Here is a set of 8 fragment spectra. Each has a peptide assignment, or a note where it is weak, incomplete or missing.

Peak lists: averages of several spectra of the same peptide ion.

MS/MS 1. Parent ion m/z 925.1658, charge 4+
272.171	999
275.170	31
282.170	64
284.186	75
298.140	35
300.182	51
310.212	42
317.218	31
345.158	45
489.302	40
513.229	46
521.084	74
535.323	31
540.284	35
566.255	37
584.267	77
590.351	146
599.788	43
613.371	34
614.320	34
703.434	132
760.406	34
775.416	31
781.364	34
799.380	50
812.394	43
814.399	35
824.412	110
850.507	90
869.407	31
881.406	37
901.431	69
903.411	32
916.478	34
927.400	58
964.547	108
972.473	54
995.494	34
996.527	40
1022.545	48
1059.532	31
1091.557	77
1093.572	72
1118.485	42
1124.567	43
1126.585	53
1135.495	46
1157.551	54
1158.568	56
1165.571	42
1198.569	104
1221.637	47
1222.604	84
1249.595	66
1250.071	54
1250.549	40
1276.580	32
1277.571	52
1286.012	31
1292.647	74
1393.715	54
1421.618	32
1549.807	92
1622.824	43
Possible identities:
* GN[Deamidated]TSLYDHNDN[Deamidated]TSDYSKN[Deamidated]GAGIENYNFITTAGLK - 0.10
* GNTSLYDHN[Deamidated]DN[Deamidated]TSDYSKN[Deamidated]GAGIENYNFITTAGLK - 0.10
* GN[Deamidated]TSLYDHNDNTSDYSKN[Deamidated]GAGIEN[Deamidated]YNFITTAGLK - 0.10
* GNTSLYDHN[Deamidated]DNTSDYSKN[Deamidated]GAGIEN[Deamidated]YNFITTAGLK - 0.10
Assignments for the leading candidate:
272.171	999	unknown
275.170	31	unknown
282.170	64	unknown
284.186	75	unknown
298.140	35	unknown
300.182	51	unknown
310.212	42	unknown
317.218	31	y3
345.158	45	unknown
489.302	40	y5
513.229	46	unknown
521.084	74	unknown
535.323	31	unknown
540.284	35	unknown
566.255	37	unknown
584.267	77	unknown
590.351	146	y6
599.788	43	unknown
613.371	34	unknown
614.320	34	unknown
703.434	132	y7
760.406	34	unknown
775.416	31	unknown
781.364	34	unknown
799.380	50	unknown
812.394	43	unknown
814.399	35	unknown
824.412	110	unknown
850.507	90	y8
869.407	31	unknown
881.406	37	unknown
901.431	69	unknown
903.411	32	unknown
916.478	34	unknown
927.400	58	unknown
964.547	108	y9
972.473	54	unknown
995.494	34	unknown
996.527	40	unknown
1022.545	48	unknown
1059.532	31	unknown
1091.557	77	unknown
1093.572	72	unknown
1118.485	42	unknown
1124.567	43	unknown
1126.585	53	unknown
1135.495	46	unknown
1157.551	54	unknown
1158.568	56	unknown
1165.571	42	unknown
1198.569	104	unknown
1221.637	47	unknown
1222.604	84	unknown
1249.595	66	unknown
1250.071	54	unknown
1250.549	40	unknown
1276.580	32	unknown
1277.571	52	unknown
1286.012	31	b24^2
1292.647	74	unknown
1393.715	54	unknown
1421.618	32	unknown
1549.807	92	unknown
1622.824	43	unknown

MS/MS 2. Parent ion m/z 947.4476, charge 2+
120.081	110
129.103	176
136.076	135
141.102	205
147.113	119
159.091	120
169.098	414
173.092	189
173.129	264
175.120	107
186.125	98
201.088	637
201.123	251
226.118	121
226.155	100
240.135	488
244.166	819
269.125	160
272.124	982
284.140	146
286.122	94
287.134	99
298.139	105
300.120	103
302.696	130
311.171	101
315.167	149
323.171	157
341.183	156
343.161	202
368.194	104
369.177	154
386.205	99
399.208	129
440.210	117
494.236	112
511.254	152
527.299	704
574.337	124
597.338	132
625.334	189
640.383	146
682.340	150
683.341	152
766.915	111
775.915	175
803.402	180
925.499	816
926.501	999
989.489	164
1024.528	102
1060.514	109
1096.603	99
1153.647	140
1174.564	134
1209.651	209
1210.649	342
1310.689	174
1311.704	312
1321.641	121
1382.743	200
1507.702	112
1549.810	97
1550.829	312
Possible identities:
* GQTVWFN[Deamidated]AWGGDTAINR - 0.90
Modified residues: deamidation on N7 | Protein match: Protein YnjB (ynjB, P76223)
Assignments:
120.081	110	immonium F
129.103	176	unknown
136.076	135	unknown
141.102	205	unknown
147.113	119	unknown
159.091	120	immonium W
169.098	414	unknown
173.092	189	unknown
173.129	264	unknown
175.120	107	y1
186.125	98	unknown
201.088	637	unknown
201.123	251	unknown
226.118	121	unknown
226.155	100	unknown
240.135	488	unknown
244.166	819	unknown
269.125	160	b3-H2O
272.124	982	unknown
284.140	146	unknown
286.122	94	unknown
287.134	99	b3
298.139	105	unknown
300.120	103	unknown
302.696	130	unknown
311.171	101	unknown
315.167	149	unknown
323.171	157	unknown
341.183	156	unknown
343.161	202	unknown
368.194	104	b4-H2O
369.177	154	b4-NH3
386.205	99	b4
399.208	129	unknown
440.210	117	unknown
494.236	112	unknown
511.254	152	unknown
527.299	704	unknown
574.337	124	y5
597.338	132	unknown
625.334	189	unknown
640.383	146	unknown
682.340	150	unknown
683.341	152	unknown
766.915	111	unknown
775.915	175	unknown
803.402	180	y8
925.499	816	unknown
926.501	999	unknown
989.489	164	y9
1024.528	102	unknown
1060.514	109	y10
1096.603	99	unknown
1153.647	140	unknown
1174.564	134	unknown
1209.651	209	unknown
1210.649	342	unknown
1310.689	174	unknown
1311.704	312	unknown
1321.641	121	unknown
1382.743	200	unknown
1507.702	112	unknown
1549.810	97	unknown
1550.829	312	unknown

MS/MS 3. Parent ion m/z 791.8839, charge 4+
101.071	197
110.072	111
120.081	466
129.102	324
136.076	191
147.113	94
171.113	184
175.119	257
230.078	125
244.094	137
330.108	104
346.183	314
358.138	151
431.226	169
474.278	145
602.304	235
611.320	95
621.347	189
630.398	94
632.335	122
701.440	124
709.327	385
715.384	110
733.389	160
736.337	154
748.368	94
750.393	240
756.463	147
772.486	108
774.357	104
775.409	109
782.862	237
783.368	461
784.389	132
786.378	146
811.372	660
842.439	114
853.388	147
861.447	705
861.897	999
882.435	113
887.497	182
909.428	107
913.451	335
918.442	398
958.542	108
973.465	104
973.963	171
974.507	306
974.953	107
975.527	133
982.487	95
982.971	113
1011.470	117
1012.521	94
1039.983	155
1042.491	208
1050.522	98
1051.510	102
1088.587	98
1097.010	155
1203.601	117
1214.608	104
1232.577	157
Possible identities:
* GRFDM[Oxidation]IISN[Deamidated]PPFHDGM[Oxidation]QTSLDAAQTLIR - 0.90
Modified residues: oxidation on M5, deamidation on N9 and oxidation on M16 | Protein match: Ribosomal RNA small subunit methyltransferase C (rsmC, P39406)
Assignments:
101.071	197	immonium Q
110.072	111	immonium H
120.081	466	immonium F
129.102	324	unknown
136.076	191	unknown
147.113	94	unknown
171.113	184	unknown
175.119	257	y1
230.078	125	unknown
244.094	137	unknown
330.108	104	unknown
346.183	314	unknown
358.138	151	unknown
431.226	169	unknown
474.278	145	unknown
602.304	235	unknown
611.320	95	unknown
621.347	189	unknown
630.398	94	y5
632.335	122	unknown
701.440	124	y6
709.327	385	unknown
715.384	110	unknown
733.389	160	unknown
736.337	154	b6
748.368	94	unknown
750.393	240	unknown
756.463	147	unknown
772.486	108	y7
774.357	104	unknown
775.409	109	unknown
782.862	237	unknown
783.368	461	unknown
784.389	132	unknown
786.378	146	unknown
811.372	660	unknown
842.439	114	unknown
853.388	147	unknown
861.447	705	unknown
861.897	999	unknown
882.435	113	unknown
887.497	182	y8
909.428	107	unknown
913.451	335	unknown
918.442	398	b8-H2O
958.542	108	unknown
973.465	104	unknown
973.963	171	unknown
974.507	306	unknown
974.953	107	unknown
975.527	133	unknown
982.487	95	unknown
982.971	113	unknown
1011.470	117	unknown
1012.521	94	unknown
1039.983	155	unknown
1042.491	208	unknown
1050.522	98	unknown
1051.510	102	b9
1088.587	98	unknown
1097.010	155	unknown
1203.601	117	unknown
1214.608	104	unknown
1232.577	157	b22^2

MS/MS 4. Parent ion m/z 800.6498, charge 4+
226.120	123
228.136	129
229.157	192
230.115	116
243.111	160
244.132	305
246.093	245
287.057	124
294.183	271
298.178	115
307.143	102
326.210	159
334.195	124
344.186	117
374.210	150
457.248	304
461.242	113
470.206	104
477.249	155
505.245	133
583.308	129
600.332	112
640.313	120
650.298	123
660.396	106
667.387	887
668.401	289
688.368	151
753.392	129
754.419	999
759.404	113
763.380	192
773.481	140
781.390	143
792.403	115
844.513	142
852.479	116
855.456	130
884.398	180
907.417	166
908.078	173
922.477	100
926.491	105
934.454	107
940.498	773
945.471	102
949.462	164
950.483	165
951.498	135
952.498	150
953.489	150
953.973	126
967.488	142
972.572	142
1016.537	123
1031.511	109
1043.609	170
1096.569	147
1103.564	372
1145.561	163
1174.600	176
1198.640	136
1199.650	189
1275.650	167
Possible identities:
* GLGGGYYLWNDATDKLSITAYWSPLYFK - 0.90
Modified residues: none | Protein match: MltA-interacting protein (mipA, P0A908)
Assignments:
226.120	123	unknown
228.136	129	b3
229.157	192	unknown
230.115	116	unknown
243.111	160	unknown
244.132	305	int. DK
246.093	245	unknown
287.057	124	unknown
294.183	271	y2
298.178	115	int. SPL
307.143	102	unknown
326.210	159	unknown
334.195	124	y5^2
344.186	117	unknown
374.210	150	int. PLY
457.248	304	y3
461.242	113	int. SPLY
470.206	104	unknown
477.249	155	a6
505.245	133	b6
583.308	129	unknown
600.332	112	unknown
640.313	120	unknown
650.298	123	b7-H2O
660.396	106	unknown
667.387	887	y5
668.401	289	y5 isotope
688.368	151	unknown
753.392	129	a8
754.419	999	y6
759.404	113	unknown
763.380	192	b8-H2O
773.481	140	unknown
781.390	143	b8
792.403	115	unknown
844.513	142	unknown
852.479	116	unknown
855.456	130	unknown
884.398	180	unknown
907.417	166	unknown
908.078	173	unknown
922.477	100	unknown
926.491	105	unknown
934.454	107	unknown
940.498	773	y7
945.471	102	unknown
949.462	164	b9-H2O
950.483	165	unknown
951.498	135	unknown
952.498	150	unknown
953.489	150	y23^3
953.973	126	b18-H2O^2
967.488	142	unknown
972.572	142	unknown
1016.537	123	unknown
1031.511	109	unknown
1043.609	170	unknown
1096.569	147	unknown
1103.564	372	y8
1145.561	163	unknown
1174.600	176	y9
1198.640	136	unknown
1199.650	189	unknown
1275.650	167	y10

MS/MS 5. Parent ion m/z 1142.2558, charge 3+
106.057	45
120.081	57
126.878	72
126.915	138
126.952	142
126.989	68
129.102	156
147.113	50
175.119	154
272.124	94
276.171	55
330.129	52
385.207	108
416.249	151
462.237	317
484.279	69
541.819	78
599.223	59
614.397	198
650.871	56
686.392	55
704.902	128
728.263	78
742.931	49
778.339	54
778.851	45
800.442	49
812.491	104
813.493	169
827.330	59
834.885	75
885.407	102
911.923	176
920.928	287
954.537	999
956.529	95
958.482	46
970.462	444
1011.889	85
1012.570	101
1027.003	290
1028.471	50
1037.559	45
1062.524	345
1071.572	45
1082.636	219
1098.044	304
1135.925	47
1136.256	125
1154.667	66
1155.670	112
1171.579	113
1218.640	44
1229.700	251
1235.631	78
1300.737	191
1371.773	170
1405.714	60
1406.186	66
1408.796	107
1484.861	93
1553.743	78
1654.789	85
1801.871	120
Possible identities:
* GSMDAHEVN[Deamidated]SLREEITAVLAAFKPQDQVVLR - 0.90
Modified residues: deamidation on N9 | Protein match: Probable protease SohB (sohB, P0AG14)
Assignments:
106.057	45	unknown
120.081	57	immonium F
126.878	72	unknown
126.915	138	unknown
126.952	142	unknown
126.989	68	unknown
129.102	156	unknown
147.113	50	unknown
175.119	154	y1
272.124	94	unknown
276.171	55	unknown
330.129	52	unknown
385.207	108	unknown
416.249	151	unknown
462.237	317	unknown
484.279	69	unknown
541.819	78	y9^2
599.223	59	b6
614.397	198	y5
650.871	56	y11^2
686.392	55	y12^2
704.902	128	unknown
728.263	78	b7
742.931	49	y13^2
778.339	54	unknown
778.851	45	unknown
800.442	49	unknown
812.491	104	unknown
813.493	169	unknown
827.330	59	b8
834.885	75	unknown
885.407	102	unknown
911.923	176	unknown
920.928	287	unknown
954.537	999	y8
956.529	95	unknown
958.482	46	unknown
970.462	444	unknown
1011.889	85	unknown
1012.570	101	unknown
1027.003	290	unknown
1028.471	50	unknown
1037.559	45	unknown
1062.524	345	unknown
1071.572	45	unknown
1082.636	219	y9
1098.044	304	unknown
1135.925	47	unknown
1136.256	125	prec-H2O^3
1154.667	66	unknown
1155.670	112	unknown
1171.579	113	unknown
1218.640	44	unknown
1229.700	251	y10
1235.631	78	unknown
1300.737	191	y11
1371.773	170	y12
1405.714	60	unknown
1406.186	66	b26^2
1408.796	107	unknown
1484.861	93	y13
1553.743	78	unknown
1654.789	85	unknown
1801.871	120	unknown

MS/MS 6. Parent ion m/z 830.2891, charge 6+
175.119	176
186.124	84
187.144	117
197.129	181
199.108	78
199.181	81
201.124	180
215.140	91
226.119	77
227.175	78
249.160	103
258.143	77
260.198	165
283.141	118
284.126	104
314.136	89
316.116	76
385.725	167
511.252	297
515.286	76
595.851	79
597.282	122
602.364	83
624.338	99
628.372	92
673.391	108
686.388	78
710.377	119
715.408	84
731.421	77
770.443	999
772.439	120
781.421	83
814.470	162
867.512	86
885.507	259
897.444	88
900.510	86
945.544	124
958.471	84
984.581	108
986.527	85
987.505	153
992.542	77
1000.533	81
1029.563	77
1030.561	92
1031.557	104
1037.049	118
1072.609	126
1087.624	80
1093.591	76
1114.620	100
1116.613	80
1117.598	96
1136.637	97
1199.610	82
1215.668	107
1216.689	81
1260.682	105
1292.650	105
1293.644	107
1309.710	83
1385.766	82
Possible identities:
* GKTDLISVAVEPTDSPVIAQALAGEEIKPGPHKIQ[Deamidated]GIGAGFIPANLDLK - 0.85
Modified residues: deamidation on Q35 | Protein match: Cysteine synthase A (cysK, P0ABK5)
Assignments:
175.119	176	unknown
186.124	84	b2
187.144	117	unknown
197.129	181	int. PV
199.108	78	int. PT
199.181	81	int. LI-CO
201.124	180	int. IS
215.140	91	unknown
226.119	77	unknown
227.175	78	int. LI
249.160	103	unknown
258.143	77	b5^2
260.198	165	y2
283.141	118	int. PAN
284.126	104	unknown
314.136	89	int. PTD
316.116	76	int. GEE
385.725	167	y7^2
511.252	297	int. PANLD
515.286	76	b5
595.851	79	unknown
597.282	122	int. PTDSPV
602.364	83	y5
624.338	99	int. PANLDL
628.372	92	b6
673.391	108	y6
686.388	78	unknown
710.377	119	unknown
715.408	84	b7
731.421	77	unknown
770.443	999	y7
772.439	120	unknown
781.421	83	unknown
814.470	162	b8
867.512	86	b9-H2O
885.507	259	b9
897.444	88	unknown
900.510	86	unknown
945.544	124	unknown
958.471	84	unknown
984.581	108	b10
986.527	85	unknown
987.505	153	unknown
992.542	77	unknown
1000.533	81	unknown
1029.563	77	unknown
1030.561	92	unknown
1031.557	104	unknown
1037.049	118	unknown
1072.609	126	y21^2
1087.624	80	y10
1093.591	76	unknown
1114.620	100	unknown
1116.613	80	unknown
1117.598	96	unknown
1136.637	97	y22^2
1199.610	82	unknown
1215.668	107	y12
1216.689	81	y12 isotope
1260.682	105	unknown
1292.650	105	unknown
1293.644	107	unknown
1309.710	83	unknown
1385.766	82	y14

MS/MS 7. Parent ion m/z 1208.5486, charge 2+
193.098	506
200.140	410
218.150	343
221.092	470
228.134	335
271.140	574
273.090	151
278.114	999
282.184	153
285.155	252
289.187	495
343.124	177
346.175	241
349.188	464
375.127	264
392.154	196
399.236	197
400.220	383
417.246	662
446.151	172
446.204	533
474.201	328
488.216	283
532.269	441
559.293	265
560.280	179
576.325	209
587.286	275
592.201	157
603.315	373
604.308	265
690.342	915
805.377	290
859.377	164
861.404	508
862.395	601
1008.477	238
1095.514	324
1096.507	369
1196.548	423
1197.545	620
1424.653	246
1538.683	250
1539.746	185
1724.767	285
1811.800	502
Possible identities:
* GYGVN[Deamidated]ISGENN[Deamidated]ITSFGNSADQAAK - 0.55
* GYGVN[Deamidated]ISGENNITSFGN[Deamidated]SADQAAK - 0.20
* GYGVN[Deamidated]ISGEN[Deamidated]NITSFGNSADQAAK - 0.15
* GYGVNISGEN[Deamidated]N[Deamidated]ITSFGNSADQAAK - 0.05
Assignments for the leading candidate:
193.098	506	a2
200.140	410	y2-H2O
218.150	343	y2
221.092	470	b2
228.134	335	unknown
271.140	574	int. QAA
273.090	151	unknown
278.114	999	b3
282.184	153	unknown
285.155	252	unknown
289.187	495	y3
343.124	177	unknown
346.175	241	unknown
349.188	464	unknown
375.127	264	unknown
392.154	196	unknown
399.236	197	y4-H2O
400.220	383	y4-NH3
417.246	662	y4
446.151	172	unknown
446.204	533	unknown
474.201	328	b5-H2O
488.216	283	unknown
532.269	441	y5
559.293	265	unknown
560.280	179	unknown
576.325	209	unknown
587.286	275	b6-H2O
592.201	157	unknown
603.315	373	y6
604.308	265	y6 isotope
690.342	915	y7
805.377	290	unknown
859.377	164	unknown
861.404	508	y9
862.395	601	unknown
1008.477	238	y10
1095.514	324	y11
1096.507	369	y11 isotope
1196.548	423	y12
1197.545	620	y12 isotope
1424.653	246	y14
1538.683	250	y15
1539.746	185	unknown
1724.767	285	y17
1811.800	502	y18

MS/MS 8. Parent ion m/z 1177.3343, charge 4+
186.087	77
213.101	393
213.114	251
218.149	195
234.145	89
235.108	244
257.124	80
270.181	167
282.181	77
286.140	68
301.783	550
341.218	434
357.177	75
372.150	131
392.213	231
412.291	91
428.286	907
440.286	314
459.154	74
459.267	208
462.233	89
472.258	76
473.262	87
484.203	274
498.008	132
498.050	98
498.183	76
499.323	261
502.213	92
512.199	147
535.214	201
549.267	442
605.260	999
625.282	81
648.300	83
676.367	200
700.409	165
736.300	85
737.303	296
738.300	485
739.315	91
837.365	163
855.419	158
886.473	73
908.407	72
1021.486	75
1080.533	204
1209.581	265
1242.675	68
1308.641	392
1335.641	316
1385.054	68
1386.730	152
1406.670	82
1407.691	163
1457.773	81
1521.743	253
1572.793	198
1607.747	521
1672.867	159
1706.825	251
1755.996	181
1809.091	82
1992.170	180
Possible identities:
* GSLIN[Deamidated]SQWVVSAAHC[Carbamidomethyl]YKSGIQVRLGEDN[Deamidated]INVVEGNEQFISASK - 0.35
* GSLINSQWVVSAAHC[Carbamidomethyl]YKSGIQVRLGEDN[Deamidated]IN[Deamidated]VVEGNEQFISASK - 0.20
* GSLIN[Deamidated]SQWVVSAAHC[Carbamidomethyl]YKSGIQVRLGEDNIN[Deamidated]VVEGNEQFISASK - 0.05
Assignments for the leading candidate:
186.087	77	unknown
213.101	393	unknown
213.114	251	unknown
218.149	195	unknown
234.145	89	y2
235.108	244	unknown
257.124	80	unknown
270.181	167	unknown
282.181	77	unknown
286.140	68	unknown
301.783	550	unknown
341.218	434	unknown
357.177	75	unknown
372.150	131	unknown
392.213	231	y4
412.291	91	unknown
428.286	907	unknown
440.286	314	unknown
459.154	74	unknown
459.267	208	unknown
462.233	89	unknown
472.258	76	unknown
473.262	87	unknown
484.203	274	unknown
498.008	132	unknown
498.050	98	unknown
498.183	76	unknown
499.323	261	unknown
502.213	92	unknown
512.199	147	unknown
535.214	201	unknown
549.267	442	unknown
605.260	999	unknown
625.282	81	unknown
648.300	83	unknown
676.367	200	unknown
700.409	165	unknown
736.300	85	unknown
737.303	296	unknown
738.300	485	unknown
739.315	91	unknown
837.365	163	unknown
855.419	158	unknown
886.473	73	unknown
908.407	72	unknown
1021.486	75	unknown
1080.533	204	y10
1209.581	265	y11
1242.675	68	unknown
1308.641	392	y12
1335.641	316	unknown
1385.054	68	unknown
1386.730	152	unknown
1406.670	82	unknown
1407.691	163	y13
1457.773	81	unknown
1521.743	253	y14
1572.793	198	unknown
1607.747	521	unknown
1672.867	159	unknown
1706.825	251	unknown
1755.996	181	unknown
1809.091	82	unknown
1992.170	180	unknown

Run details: The sample originates from Escherichia coli. Acquired with HCD fragmentation.